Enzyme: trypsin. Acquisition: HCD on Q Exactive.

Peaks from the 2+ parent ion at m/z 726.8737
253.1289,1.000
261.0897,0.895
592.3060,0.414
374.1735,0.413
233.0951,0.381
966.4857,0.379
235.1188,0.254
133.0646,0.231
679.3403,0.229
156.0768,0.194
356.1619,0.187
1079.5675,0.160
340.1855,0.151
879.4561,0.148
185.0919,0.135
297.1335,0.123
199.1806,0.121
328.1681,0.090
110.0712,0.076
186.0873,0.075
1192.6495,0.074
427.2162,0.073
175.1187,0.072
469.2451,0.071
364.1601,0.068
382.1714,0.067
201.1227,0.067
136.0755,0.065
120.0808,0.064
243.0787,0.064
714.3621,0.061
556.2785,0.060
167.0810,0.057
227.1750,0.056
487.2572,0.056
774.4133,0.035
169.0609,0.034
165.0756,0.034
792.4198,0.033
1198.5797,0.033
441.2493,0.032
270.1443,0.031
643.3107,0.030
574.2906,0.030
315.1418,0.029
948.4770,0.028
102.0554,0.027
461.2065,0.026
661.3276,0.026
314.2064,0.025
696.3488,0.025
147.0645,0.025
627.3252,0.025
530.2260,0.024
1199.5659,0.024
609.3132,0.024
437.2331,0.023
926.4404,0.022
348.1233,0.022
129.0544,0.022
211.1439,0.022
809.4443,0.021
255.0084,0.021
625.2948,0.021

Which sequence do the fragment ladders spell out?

The uncharged mass of the precursor at m/z 726.8737 (2+) is 1451.733 Da.

The y series is read from the C-terminus and starts from water plus a proton (19.018):
y1 156.0768: +137.0590 = H
y2 253.1289: +97.0521 = P
y3 382.1714: +129.0425 = E
y5 592.3060: +210.1346 = a gap that could be L/I + P
y6 679.3403: +87.0343 = S
y7 792.4198: +113.0795 = L/I
y8 879.4561: +87.0363 = S
y9 966.4857: +87.0296 = S
y10 1079.5675: +113.0818 = L/I
y11 1192.6495: +113.0820 = L/I
Step from the last y ion to MH+: 260.09 = a gap that could be E + M

Beginning at a proton (1.007), read the b ions from the N-terminus:
b2 261.0897: +260.0824 = a gap that could be E + M
b3 374.1735: +113.0838 = L/I
b4 487.2572: +113.0837 = L/I
b5 574.2906: +87.0334 = S
b6 661.3276: +87.0370 = S
b7 774.4133: +113.0857 = L/I

Sequence with mass gaps: <260.0824>LLSSLS<210.1346>EPH. L stands for leucine or isoleucine, which have the same mass.

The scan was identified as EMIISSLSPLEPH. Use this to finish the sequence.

EM weighs 260.083, for the gap of 260.0824.
PL weighs 210.137, for the gap of 210.1346.
Total: 1451.733 Da calculated, 1451.733 Da from the precursor.

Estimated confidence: 99%
Ion assignments:
156.08  y1
253.13  y2
382.17  y3
592.31  y5
679.34  y6
792.42  y7
879.46  y8
966.49  y9
1079.57  y10
1192.65  y11
261.09  b2
374.17  b3
487.26  b4
574.29  b5
661.33  b6
774.41  b7
235.12  y2-18
364.16  y3-18
948.48  y9-18
243.08  b2-18
356.16  b3-18
469.25  b4-18
556.28  b5-18
643.31  b6-18
102.06  a1
233.10  a2
167.08  int. SP-18
185.09  int. SP
199.18  int. II-28
201.12  int. IS
211.14  int. PL
227.18  int. II
314.21  int. IIS
340.19  int. PLE
427.22  int. SPLE
110.07  imm(H)